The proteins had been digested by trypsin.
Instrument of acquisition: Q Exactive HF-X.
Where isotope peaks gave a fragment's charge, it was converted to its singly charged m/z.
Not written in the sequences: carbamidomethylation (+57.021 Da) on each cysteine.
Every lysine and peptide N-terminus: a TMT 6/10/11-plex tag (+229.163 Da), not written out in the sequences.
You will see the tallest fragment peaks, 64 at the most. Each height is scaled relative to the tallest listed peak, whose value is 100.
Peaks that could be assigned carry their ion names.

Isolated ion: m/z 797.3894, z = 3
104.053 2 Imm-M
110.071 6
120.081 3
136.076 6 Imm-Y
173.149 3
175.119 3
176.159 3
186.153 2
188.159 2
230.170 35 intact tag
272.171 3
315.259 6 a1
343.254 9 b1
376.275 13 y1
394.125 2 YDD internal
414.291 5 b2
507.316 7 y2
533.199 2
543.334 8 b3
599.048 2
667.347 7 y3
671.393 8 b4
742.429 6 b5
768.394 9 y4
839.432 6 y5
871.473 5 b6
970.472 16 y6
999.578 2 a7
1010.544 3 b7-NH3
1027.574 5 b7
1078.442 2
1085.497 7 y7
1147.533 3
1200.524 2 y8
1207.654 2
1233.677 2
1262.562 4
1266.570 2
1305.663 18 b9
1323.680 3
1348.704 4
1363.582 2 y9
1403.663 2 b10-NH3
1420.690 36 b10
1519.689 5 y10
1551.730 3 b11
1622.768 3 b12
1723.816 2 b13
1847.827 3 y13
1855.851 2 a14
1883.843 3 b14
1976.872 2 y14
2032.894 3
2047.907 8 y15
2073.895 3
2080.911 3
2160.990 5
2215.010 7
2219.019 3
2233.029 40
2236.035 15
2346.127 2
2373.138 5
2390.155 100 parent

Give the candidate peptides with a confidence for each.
{"LAEQAERYDDMATCMK": "99%"}

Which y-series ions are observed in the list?
y1, y2, y3, y4, y5, y6, y7, y8, y9, y10, y13, y14 and y15.